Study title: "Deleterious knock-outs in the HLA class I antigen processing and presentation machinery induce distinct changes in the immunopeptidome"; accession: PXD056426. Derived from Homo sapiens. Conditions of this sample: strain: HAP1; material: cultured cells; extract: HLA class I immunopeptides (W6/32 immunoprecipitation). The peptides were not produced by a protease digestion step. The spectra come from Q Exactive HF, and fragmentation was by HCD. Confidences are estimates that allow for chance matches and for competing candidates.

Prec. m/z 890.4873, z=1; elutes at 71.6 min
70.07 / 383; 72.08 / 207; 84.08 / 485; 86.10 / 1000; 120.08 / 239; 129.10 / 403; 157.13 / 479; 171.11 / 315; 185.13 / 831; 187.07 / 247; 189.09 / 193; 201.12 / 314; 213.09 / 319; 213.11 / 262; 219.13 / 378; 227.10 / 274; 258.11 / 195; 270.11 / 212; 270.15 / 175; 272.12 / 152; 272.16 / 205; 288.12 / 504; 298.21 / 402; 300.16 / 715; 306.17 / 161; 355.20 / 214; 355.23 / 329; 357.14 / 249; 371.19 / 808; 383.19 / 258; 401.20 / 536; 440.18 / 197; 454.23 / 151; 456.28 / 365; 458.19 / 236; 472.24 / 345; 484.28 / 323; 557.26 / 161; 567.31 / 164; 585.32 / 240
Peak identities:
219.13: y2 +TV
306.17: y3 +S
185.13: b2 +AI
298.21: b3 +L
355.23: b4 +G
484.28: b5 +E
585.32: b6 +T
201.12: y2-H2O
567.31: b6-H2O
157.13: a2
456.28: a5
270.11: internal-GET-H2O
288.12: internal-GET
300.16: internal-LGE
401.20: internal-LGET
72.08: imm. V
86.10: imm. L/I
Top candidate: AILGETSTV (0.80) / AILASESSI (0.20)
The fragments do not clearly separate these candidates.
Neutral mass: 889.480 Da